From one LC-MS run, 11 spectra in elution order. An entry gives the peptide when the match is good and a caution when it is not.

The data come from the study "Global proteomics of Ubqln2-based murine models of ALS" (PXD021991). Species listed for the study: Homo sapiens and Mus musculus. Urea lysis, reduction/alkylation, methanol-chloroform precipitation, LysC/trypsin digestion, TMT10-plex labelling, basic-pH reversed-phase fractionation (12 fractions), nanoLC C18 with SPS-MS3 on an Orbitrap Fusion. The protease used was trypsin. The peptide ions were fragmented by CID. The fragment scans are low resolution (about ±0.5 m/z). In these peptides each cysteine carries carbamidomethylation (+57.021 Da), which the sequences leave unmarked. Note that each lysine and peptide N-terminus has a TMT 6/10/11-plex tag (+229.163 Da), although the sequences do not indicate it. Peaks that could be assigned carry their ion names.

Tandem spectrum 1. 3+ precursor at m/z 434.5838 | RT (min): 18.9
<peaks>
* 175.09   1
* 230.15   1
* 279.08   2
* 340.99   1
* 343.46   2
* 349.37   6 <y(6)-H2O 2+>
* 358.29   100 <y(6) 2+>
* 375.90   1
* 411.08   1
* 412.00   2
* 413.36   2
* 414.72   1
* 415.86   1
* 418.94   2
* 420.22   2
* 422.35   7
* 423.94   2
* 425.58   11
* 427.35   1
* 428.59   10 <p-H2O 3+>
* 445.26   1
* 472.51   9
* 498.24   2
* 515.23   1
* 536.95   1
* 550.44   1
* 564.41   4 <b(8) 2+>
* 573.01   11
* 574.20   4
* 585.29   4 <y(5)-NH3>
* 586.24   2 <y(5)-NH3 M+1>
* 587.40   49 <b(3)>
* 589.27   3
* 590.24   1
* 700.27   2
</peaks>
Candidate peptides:
1) EIDLSRPSR (60%)
2) ELDLSRPSR (35%)
I/L variants: identical fragment masses.

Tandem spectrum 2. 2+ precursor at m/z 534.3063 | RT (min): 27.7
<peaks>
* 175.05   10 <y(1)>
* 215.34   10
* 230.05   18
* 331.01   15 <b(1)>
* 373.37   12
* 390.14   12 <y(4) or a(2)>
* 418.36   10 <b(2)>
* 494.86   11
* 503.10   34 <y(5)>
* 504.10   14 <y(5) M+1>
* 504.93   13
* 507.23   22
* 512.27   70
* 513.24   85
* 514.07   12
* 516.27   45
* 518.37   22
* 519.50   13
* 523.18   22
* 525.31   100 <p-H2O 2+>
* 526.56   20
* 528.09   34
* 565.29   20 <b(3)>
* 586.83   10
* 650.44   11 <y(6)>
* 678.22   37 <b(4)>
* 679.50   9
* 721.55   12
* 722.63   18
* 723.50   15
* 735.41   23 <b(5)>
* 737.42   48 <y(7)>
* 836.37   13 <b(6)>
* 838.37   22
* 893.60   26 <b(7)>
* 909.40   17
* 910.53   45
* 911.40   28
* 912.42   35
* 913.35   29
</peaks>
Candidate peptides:
1) TSFLGTGR (99%)

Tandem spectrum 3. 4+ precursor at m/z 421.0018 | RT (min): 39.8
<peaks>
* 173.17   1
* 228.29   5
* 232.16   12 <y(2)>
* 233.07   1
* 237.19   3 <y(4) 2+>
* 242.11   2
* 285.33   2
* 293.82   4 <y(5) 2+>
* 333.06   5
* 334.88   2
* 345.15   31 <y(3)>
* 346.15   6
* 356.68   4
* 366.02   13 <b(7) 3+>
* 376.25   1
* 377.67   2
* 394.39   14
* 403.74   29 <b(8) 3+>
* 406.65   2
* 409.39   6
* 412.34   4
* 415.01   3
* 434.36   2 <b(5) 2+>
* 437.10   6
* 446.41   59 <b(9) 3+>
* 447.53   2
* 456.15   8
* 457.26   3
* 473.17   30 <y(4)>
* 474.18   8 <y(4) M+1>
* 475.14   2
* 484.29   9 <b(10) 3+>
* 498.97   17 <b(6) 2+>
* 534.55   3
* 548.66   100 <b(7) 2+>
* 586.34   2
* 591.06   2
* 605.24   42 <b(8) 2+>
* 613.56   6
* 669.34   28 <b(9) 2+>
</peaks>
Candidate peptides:
1) HLHHLEVLQLGR (99%)

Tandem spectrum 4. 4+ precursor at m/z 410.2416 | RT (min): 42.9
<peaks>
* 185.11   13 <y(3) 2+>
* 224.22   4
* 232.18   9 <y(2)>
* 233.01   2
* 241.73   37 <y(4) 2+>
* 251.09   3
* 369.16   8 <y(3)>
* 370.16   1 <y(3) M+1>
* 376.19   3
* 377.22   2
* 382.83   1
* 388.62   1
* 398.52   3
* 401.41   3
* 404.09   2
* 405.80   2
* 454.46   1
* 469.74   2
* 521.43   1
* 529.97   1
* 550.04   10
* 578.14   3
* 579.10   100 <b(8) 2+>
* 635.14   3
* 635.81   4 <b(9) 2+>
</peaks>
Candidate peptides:
1) IRPQFIGDIHGR (90%)

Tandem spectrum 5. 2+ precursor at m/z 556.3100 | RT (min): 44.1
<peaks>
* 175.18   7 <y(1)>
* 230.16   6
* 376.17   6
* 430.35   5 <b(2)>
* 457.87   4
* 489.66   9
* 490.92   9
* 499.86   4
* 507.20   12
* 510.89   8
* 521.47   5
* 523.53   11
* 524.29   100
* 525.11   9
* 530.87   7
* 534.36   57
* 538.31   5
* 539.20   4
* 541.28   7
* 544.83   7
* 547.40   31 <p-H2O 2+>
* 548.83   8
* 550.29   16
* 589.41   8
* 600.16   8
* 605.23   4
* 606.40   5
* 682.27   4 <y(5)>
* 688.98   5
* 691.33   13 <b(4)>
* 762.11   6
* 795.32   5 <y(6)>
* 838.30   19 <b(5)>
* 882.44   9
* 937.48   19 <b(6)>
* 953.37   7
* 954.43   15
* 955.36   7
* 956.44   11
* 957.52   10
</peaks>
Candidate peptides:
1) SITCFVR (98%)

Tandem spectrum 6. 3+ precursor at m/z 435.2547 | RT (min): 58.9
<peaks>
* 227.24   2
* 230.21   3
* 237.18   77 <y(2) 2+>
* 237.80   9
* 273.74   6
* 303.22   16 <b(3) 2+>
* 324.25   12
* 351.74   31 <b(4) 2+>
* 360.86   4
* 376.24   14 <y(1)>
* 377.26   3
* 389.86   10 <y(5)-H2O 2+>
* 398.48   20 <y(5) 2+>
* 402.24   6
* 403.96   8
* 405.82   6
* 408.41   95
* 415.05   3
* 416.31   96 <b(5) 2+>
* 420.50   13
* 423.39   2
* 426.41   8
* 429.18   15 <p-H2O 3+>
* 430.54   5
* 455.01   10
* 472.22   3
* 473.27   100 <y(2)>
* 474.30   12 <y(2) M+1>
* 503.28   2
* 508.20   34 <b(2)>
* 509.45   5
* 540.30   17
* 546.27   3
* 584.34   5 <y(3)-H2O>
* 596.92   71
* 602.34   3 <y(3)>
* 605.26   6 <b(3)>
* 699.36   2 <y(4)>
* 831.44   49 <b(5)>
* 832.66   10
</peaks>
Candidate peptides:
1) FMPPEPK (99%)

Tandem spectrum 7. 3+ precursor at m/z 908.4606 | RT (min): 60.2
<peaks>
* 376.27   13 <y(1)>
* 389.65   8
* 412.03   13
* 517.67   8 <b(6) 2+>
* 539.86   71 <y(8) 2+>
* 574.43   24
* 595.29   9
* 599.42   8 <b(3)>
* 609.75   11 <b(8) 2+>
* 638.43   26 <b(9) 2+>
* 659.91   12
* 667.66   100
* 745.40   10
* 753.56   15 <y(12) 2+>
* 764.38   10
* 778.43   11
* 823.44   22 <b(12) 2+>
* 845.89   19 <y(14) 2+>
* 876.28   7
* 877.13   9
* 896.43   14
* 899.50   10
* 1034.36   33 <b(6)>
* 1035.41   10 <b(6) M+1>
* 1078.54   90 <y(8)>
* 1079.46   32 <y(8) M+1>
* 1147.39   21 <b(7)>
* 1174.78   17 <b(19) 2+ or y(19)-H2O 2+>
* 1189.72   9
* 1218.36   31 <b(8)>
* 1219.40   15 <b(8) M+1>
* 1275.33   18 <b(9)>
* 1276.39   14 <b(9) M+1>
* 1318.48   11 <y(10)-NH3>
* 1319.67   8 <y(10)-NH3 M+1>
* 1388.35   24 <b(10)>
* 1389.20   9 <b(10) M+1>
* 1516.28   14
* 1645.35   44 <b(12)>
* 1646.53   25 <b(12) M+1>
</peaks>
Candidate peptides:
1) QLQCCDLAGLQEPGEQPGHK (99%)

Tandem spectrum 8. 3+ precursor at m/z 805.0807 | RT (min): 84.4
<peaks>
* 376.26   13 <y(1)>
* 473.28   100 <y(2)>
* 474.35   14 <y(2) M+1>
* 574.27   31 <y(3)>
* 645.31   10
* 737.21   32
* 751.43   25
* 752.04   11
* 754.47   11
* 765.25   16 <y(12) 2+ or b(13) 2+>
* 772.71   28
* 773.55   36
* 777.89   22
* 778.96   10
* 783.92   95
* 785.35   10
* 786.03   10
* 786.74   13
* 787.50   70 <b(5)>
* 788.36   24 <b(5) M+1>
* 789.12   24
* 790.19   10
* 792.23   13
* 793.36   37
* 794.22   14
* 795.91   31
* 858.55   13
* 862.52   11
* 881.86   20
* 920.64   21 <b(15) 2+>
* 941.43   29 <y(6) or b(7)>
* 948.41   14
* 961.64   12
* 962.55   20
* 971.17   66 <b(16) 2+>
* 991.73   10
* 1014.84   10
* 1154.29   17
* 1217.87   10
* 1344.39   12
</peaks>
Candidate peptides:
1) APIFEPGGSMQQGM[+15.9949]YTPK (60%)
2) APIFEPGGSM[+15.9949]QQGMYTPK (25%)
Positional isomers that this scan does not fully resolve.

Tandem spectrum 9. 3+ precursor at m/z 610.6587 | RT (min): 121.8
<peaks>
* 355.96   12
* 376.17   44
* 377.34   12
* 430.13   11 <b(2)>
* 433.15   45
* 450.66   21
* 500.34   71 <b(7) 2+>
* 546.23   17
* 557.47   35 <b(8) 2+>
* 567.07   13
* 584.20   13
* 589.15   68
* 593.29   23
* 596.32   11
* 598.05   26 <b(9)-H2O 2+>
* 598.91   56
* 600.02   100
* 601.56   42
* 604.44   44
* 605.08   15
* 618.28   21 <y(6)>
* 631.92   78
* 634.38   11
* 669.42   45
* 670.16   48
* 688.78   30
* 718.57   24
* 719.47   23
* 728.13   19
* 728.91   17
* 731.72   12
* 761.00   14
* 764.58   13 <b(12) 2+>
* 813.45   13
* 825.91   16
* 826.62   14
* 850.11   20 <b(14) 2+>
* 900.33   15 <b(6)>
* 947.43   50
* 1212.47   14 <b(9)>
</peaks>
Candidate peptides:
1) EALNQDVNVPFANGI (60%)

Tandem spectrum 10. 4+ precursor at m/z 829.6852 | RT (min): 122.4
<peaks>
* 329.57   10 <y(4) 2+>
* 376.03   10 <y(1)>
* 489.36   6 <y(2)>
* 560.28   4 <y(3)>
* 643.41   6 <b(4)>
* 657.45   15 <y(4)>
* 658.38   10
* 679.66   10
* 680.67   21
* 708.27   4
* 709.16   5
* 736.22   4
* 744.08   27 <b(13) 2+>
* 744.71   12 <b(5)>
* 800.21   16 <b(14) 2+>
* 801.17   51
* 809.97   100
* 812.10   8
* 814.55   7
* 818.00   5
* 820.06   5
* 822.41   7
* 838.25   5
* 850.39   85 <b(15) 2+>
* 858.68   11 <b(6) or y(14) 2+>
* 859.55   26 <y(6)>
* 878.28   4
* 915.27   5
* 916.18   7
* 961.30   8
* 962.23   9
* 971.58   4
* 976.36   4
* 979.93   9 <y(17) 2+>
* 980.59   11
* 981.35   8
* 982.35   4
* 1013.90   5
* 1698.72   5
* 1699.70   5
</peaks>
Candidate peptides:
1) QVSVTNDGSQLGALVPSECGDLSDPALK (90%)

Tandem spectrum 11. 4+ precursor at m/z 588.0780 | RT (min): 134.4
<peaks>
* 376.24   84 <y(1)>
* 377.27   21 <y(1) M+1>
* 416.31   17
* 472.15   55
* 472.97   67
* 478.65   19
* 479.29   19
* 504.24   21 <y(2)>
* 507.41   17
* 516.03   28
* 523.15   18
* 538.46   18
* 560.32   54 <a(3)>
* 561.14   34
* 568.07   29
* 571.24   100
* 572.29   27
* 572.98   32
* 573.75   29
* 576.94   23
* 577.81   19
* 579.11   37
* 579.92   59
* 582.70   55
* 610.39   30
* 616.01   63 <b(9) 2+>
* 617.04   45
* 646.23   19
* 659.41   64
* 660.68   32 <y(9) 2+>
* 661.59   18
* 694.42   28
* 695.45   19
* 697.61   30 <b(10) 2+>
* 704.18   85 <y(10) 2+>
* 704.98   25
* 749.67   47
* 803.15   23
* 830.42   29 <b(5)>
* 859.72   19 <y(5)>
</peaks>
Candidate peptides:
1) ETQELLSEAYPILEQK (99%)